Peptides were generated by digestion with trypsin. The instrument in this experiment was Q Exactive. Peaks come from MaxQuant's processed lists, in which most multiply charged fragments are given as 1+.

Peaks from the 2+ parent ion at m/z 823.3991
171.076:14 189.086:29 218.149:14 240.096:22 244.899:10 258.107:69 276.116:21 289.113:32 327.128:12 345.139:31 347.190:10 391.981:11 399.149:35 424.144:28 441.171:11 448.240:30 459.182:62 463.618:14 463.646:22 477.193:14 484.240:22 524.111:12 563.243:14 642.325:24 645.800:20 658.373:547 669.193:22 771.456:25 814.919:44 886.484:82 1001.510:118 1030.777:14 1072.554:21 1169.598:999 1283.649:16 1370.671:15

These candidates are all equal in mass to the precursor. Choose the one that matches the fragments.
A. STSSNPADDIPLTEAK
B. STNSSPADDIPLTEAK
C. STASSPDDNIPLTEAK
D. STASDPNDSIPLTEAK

Best fit: A

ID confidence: very high, 99%
Assignments: 218.149 (y2), 347.190 (y3), 448.240 (y4), 658.373 (y6), 771.456 (y7), 886.484 (y8), 1001.510 (y9), 1072.554 (y10), 1169.598 (y11), 1283.649 (y12), 642.325 (y12 2+), 1370.671 (y13), 189.086 (b2), 276.116 (b3), 477.193 (b5), 171.076 (b2-H2O), 258.107 (b3-H2O), 345.139 (b4-H2O), 459.182 (b5-H2O), 289.113 (internal SSN), 399.149 (internal PADD)